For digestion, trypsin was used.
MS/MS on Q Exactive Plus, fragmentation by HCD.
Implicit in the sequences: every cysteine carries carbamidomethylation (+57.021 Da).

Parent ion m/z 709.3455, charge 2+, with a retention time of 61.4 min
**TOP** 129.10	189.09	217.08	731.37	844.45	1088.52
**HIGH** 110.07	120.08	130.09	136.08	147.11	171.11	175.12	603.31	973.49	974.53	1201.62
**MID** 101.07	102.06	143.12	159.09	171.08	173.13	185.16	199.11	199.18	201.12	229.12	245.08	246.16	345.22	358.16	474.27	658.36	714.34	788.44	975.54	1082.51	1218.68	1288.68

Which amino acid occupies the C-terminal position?
Arginine, R.

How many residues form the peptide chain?
Number of residues: 12.

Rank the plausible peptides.
SELDELQEEVAR
Est. probability: 99%
Other contenders: none in contention

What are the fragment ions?
Q immonium: 101.07
E immonium: 102.06
internal VA-CO: 143.12
internal VA: 171.11
y_1: 175.12
a_2: 189.09
internal LD-CO: 201.12
b_2: 217.08
internal LD: 229.12
internal DE: 245.08
y_2: 246.16
y_3: 345.22
internal ELD: 358.16
y_4: 474.27
y_5: 603.31
y_6-NH3: 714.34
y_6: 731.37
y_7: 844.45
y_8: 973.49
y_9: 1088.52

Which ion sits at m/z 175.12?
The ion y_1 gives the peak at m/z 175.12; it corresponds to the last residue (R), charge 1+.

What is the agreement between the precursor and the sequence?
The theoretical value, m/z 709.3439, yields a relative error of +2.3 ppm.